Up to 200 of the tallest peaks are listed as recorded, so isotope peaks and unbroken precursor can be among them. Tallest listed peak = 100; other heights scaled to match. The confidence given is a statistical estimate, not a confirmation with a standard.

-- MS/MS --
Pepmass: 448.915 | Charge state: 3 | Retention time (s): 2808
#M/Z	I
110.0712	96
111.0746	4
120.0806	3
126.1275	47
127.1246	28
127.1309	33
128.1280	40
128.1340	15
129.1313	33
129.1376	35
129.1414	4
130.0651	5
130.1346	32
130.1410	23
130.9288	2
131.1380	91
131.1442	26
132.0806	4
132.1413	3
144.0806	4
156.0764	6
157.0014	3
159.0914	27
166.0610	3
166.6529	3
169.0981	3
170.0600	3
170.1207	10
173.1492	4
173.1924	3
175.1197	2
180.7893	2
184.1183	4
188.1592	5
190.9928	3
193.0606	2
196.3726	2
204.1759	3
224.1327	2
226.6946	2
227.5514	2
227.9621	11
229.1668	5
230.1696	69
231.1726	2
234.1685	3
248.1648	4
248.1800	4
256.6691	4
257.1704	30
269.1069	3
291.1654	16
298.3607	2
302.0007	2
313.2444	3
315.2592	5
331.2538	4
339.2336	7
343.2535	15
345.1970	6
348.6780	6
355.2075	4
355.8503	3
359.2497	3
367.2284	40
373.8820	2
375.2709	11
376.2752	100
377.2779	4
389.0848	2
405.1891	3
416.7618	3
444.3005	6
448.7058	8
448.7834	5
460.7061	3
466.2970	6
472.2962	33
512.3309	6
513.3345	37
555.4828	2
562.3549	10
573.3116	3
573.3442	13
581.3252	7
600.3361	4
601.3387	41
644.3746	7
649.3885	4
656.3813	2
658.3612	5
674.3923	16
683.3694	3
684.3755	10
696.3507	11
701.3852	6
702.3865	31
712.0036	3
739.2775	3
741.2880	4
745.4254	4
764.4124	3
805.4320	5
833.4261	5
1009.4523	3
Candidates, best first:
#1 [+229.1629]-HVDDSWK[+229.1629] (confidence 0.99)
Theoretical neutral mass: 1343.7239 Da; Share of listed intensity explained: 63%; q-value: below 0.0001; Source protein: Large ribosomal subunit protein uL1m (mRpL1, Q9VHT5); Protein's organism: Drosophila melanogaster; Residues whose order the peaks leave open: none
Explained peaks:
imm. H: 110.07
imm. H iso1: 111.07
reporter ion: 126.13
reporter ion: 127.12
reporter ion: 127.13
reporter ion: 128.13
reporter ion: 128.13
reporter ion: 129.13
reporter ion: 129.14
reporter ion: 129.14
reporter ion: 130.13
reporter ion: 130.14
reporter ion: 131.14
reporter ion: 131.14
reporter ion iso1: 132.14
imm. W: 159.09
b1++: 184.12
cleaved tag: 230.17
cleaved tag iso1: 231.17
b3++: 291.17
a1: 339.23
b4++: 348.68
y1-NH3: 359.25
b1: 367.23
y1: 376.28
y1 iso1: 377.28
b2: 466.30
y2: 562.35
b3: 581.33
y3: 649.39
b4: 696.35
y4: 764.41

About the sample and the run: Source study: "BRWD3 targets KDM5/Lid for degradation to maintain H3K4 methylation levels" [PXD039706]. Source species: Drosophila melanogaster. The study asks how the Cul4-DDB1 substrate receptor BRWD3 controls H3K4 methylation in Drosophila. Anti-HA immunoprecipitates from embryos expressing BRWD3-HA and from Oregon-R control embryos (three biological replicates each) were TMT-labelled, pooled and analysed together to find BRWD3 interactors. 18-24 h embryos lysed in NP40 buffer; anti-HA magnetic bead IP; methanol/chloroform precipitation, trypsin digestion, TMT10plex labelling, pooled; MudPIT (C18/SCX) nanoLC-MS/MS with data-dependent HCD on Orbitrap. Recorded for this sample: material: embryos; time: 18-24 h after egg laying; extract: anti-HA immunoprecipitation; mixed conditions: BRWD3-HA IP and Oregon-R control IP, 3 replicates each. Enzyme: trypsin. The instrument was Orbitrap Fusion, and the fragmentation method was HCD.